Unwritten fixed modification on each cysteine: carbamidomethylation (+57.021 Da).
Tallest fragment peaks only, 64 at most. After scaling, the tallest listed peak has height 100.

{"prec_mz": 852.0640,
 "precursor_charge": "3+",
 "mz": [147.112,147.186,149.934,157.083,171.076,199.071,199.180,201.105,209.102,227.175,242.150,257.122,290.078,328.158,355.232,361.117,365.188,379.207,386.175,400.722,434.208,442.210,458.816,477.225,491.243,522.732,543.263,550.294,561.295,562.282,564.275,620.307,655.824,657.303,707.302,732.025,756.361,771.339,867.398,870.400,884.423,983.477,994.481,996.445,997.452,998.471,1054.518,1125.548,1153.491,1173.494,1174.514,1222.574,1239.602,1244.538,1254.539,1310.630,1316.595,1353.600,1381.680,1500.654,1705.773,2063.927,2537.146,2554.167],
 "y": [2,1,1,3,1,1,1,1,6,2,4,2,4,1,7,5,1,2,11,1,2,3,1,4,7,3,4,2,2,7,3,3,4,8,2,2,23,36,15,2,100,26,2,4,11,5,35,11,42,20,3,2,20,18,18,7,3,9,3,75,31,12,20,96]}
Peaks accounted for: 147.11 is y1 +K, 491.24 is y4 +SQE, 562.28 is y5 +A, 756.36 is y7 +GH, 983.48 is y9 +VQ, 1054.52 is y10 +A, 1125.55 is y11 +A, 1239.60 is y12 +N, 620.31 is y12^2+, 1310.63 is y13 +A, 655.82 is y13^2+, 1381.68 is y14 +A, 543.26 is b6, 657.30 is b7 +N, 771.34 is b8 +N, 884.42 is b9 +L, 1173.49 is b11 +CE, 1244.54 is b12 +A, 1500.65 is b15 +ANA, 2063.93 is b21, 434.21 is y8-NH3^2+, 1222.57 is y12-NH3, 997.45 is y19-H2O^2+, 442.21 is b5-H2O, 867.40 is b9-NH3, 2554.17 is parent, 209.10 is HA internal, 242.15 is VAA internal, 257.12 is AAN internal, 290.08 is CE internal, 328.16 is AANA internal, 361.12 is CEA internal
Shortlist:
#1 M(+15.99)VAAAT(-18.01)NNLCEAANAAVQGHASQEK [50%]
#2 M(+15.99)VAAATNNLCE(-18.01)AANAAVQGHASQEK [5%]
The doubt is over which residue is modified.
Precursor neutral mass: 2553.170 Da

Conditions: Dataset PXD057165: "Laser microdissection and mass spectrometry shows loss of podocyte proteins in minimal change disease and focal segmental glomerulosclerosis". Material from Homo sapiens was analysed. The sample: material: kidney glomeruli (laser-microdissected, FFPE biopsy); clinical group: control (time zero kidney transplant). The digestion used trypsin. The mass spectrometer was Q Exactive.